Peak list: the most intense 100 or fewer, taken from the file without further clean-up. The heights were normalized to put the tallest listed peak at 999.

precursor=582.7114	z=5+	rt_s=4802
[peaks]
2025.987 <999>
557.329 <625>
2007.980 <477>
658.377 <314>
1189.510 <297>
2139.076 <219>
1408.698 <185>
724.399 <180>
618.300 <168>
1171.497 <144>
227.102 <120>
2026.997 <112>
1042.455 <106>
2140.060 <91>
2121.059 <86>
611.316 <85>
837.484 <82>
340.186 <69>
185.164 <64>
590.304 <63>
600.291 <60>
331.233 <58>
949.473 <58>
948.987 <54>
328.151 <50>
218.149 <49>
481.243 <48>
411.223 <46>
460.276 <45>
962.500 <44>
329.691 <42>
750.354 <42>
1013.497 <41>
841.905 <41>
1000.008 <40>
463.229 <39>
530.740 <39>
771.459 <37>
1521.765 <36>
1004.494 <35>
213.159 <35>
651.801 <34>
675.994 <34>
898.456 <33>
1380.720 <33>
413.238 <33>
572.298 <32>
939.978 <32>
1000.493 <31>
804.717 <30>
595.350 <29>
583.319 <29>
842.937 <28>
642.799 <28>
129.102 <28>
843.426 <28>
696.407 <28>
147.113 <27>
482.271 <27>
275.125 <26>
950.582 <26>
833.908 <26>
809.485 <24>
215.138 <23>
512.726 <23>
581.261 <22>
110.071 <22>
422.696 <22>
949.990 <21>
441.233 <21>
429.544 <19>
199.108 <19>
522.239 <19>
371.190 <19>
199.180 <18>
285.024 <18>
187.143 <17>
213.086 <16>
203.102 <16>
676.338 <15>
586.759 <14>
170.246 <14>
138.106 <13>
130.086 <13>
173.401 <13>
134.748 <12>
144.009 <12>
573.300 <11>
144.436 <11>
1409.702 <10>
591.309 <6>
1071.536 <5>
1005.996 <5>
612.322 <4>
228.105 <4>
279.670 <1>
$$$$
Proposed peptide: ETIHHPETDEIIIRPDELITPEIAK, 99%
Elemental formula: C129H209N33O43
Monoisotopic mass: 2908.5182 Da
Precursor error: +0.8 ppm
Backbone bonds with an ion: 16 of 24
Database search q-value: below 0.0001
Species: Staphylococcus aureus
Neutral mass: 2908.521 Da
Labelled peaks: 110.071 -> imm H, 129.102 -> y1-H2O, 130.086 -> y1-NH3, 147.113 -> y1, 187.143 -> TI-CO internal, 199.108 -> TP internal, 203.102 -> a2, 213.086 -> b2-H2O, 215.138 -> TI internal, 218.149 -> y2, 227.102 -> PE internal, 228.105 -> PE internal isotope, 275.125 -> HH internal, 328.151 -> PET internal, 329.691 -> y6++, 331.233 -> y3, 340.186 -> PEI internal, 411.223 -> PEIA internal, 422.696 -> b7++, 441.233 -> ITPE internal, 460.276 -> y4, 463.229 -> b4-H2O, 481.243 -> b4, 482.271 -> IRPD internal, 530.740 -> b9++, 557.329 -> y5, 590.304 -> a5, 591.309 -> a5 isotope, 600.291 -> b5-H2O, 618.300 -> b5, 642.799 -> b11-H2O++, 651.801 -> b11++, 658.377 -> y6, 675.994 -> b17+++, 771.459 -> y7, 842.937 -> b14++, 939.978 -> b16-H2O++, 948.987 -> b16++, 1004.494 -> b17-H2O++, 1013.497 -> b17++, 1042.455 -> b9-H2O, 1171.497 -> b10-H2O, 1189.510 -> b10, 2007.980 -> b17-H2O, 2025.987 -> b17, 2026.997 -> b17 isotope, 2121.059 -> b18-H2O, 2139.076 -> b18

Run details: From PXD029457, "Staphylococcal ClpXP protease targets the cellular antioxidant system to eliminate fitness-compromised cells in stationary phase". Organism of origin: Staphylococcus aureus. Protein digestion was performed with trypsin. Instrument for these spectra: Orbitrap Fusion Lumos.